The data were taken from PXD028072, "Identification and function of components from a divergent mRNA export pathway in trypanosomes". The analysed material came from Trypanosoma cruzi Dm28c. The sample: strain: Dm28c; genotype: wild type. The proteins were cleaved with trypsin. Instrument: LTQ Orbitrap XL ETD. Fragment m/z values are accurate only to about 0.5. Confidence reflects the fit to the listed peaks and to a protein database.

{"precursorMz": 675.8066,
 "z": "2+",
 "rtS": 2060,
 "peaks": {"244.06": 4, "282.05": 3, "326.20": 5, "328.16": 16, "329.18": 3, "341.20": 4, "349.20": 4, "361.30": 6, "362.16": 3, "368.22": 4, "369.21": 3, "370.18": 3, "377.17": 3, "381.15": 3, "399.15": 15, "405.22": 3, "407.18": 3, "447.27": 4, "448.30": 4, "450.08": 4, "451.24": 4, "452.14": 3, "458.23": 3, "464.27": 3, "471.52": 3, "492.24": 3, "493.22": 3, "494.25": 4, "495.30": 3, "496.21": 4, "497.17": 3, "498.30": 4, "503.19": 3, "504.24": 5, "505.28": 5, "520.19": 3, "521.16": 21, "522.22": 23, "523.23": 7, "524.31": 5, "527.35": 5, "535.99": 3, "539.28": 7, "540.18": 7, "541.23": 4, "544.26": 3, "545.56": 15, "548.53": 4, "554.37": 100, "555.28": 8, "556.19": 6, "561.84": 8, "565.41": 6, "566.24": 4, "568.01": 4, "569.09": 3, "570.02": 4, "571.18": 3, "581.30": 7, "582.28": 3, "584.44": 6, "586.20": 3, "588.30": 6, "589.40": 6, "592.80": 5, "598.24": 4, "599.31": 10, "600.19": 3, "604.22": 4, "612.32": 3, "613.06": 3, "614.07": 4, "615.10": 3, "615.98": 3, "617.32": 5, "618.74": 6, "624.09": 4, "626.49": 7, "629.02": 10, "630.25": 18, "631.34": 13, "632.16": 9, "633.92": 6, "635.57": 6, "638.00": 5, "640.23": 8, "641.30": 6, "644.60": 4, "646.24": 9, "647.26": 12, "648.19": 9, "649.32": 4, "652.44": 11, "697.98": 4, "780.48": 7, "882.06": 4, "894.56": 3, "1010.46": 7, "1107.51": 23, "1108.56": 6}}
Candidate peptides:
- NEPTEQAGYWR [0.99]
Theoretical neutral mass: 1349.6000 Da | Bond coverage: 7 of 10 | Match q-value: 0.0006 | Protein's organism: Trypanosoma cruzi | Measured neutral mass: 1349.599 Da
Assignments:
m/z 361.30: y2
m/z 524.31: y3
m/z 581.30: y4
m/z 652.44: y5
m/z 780.48: y6
m/z 1010.46: y8
m/z 1107.51: y9
m/z 554.37: y9²⁺
m/z 244.06: b2
m/z 341.20: b3
m/z 582.28: y4 isotope
m/z 1108.56: y9 isotope